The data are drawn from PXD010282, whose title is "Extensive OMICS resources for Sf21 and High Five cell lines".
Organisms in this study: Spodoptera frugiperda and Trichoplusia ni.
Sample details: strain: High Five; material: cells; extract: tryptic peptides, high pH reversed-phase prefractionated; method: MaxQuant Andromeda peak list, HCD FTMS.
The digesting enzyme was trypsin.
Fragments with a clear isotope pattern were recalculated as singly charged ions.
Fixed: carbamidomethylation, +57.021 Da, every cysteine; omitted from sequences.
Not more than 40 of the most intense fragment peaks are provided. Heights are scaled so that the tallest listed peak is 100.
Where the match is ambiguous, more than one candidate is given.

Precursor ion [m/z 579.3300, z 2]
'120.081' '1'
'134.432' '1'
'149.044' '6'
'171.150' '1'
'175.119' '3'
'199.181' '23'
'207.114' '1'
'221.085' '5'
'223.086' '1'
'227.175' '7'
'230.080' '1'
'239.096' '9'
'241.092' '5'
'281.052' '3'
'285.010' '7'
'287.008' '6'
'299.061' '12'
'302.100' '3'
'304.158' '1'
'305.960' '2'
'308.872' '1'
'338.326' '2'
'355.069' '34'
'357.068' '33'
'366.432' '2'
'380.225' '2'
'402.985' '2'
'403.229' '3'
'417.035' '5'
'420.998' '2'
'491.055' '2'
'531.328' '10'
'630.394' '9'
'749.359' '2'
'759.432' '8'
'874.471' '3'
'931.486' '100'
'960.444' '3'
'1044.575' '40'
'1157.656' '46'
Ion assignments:
ion	m/z
y1 +R	175.119
y2 +E	304.158
y3 +V	403.229
y4 +K	531.328
y5 +V	630.394
y6 +E	759.432
y6^2+	380.225
y7 +D	874.471
y8 +G	931.486
y9 +L	1044.575
b2 +LL	227.175
a2	199.181
prec	1157.656
internal GDE	302.100
Potential peptides:
1. LLGDEVKVER, 99%
Molecular formula: C50H88N14O17
Mass error: +0.2 ppm
Share of listed intensity explained: 63%
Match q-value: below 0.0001
Stretches of unproven order: none